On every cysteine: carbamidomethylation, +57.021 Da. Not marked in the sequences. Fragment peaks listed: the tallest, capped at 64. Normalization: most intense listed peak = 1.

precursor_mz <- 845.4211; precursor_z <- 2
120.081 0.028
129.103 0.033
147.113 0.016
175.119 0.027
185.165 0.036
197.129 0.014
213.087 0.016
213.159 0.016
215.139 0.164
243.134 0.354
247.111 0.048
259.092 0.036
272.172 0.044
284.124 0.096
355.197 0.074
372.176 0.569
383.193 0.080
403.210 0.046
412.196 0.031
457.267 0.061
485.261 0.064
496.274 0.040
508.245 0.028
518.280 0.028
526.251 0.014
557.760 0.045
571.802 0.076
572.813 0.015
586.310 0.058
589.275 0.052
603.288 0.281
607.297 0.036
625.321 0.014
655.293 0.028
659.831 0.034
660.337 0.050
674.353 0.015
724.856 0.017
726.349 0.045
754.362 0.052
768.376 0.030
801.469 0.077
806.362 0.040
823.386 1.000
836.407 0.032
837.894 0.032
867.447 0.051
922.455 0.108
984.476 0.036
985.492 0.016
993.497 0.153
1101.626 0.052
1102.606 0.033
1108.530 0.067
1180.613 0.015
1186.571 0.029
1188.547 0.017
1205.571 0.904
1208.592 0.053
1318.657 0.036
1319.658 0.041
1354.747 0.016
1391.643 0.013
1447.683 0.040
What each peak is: y1 = 175.119, y2 = 272.172, y3 = 403.210, y5 = 589.275, y7 = 823.386, y7^2+ = 412.196, y8 = 922.455, y9 = 993.497, y11 = 1205.571, y11^2+ = 603.288, y12 = 1318.657, y12^2+ = 659.831, b2 = 243.134, b3 = 372.176, b4 = 485.261, b7 = 768.376, b8 = 867.447, y7-17 = 806.362, y11-17 = 1188.547, a2 = 215.139, a4 = 457.267, p-18^2+ = 836.407, VP internal = 197.129, PD internal = 213.087, Q(+0.98)E internal = 259.092, PDA internal = 284.124, PDAV internal = 383.193, y12^2+ iso1 = 660.337, y12 iso1 = 1319.658
Assignment: LQ(+0.98)ELPDAVPHGEMPR
Posterior probability: 99%
Precursor mass error: +5.0 ppm
Explained intensity: 78%
Protein match: DNA replication licensing factor MCM5 (MCM5, P33992)
Organism: Homo sapiens
Observed mass: 1688.828 Da

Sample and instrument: Organism of origin: Homo sapiens. Enzyme used for proteolysis: trypsin. Dissociation method: HCD.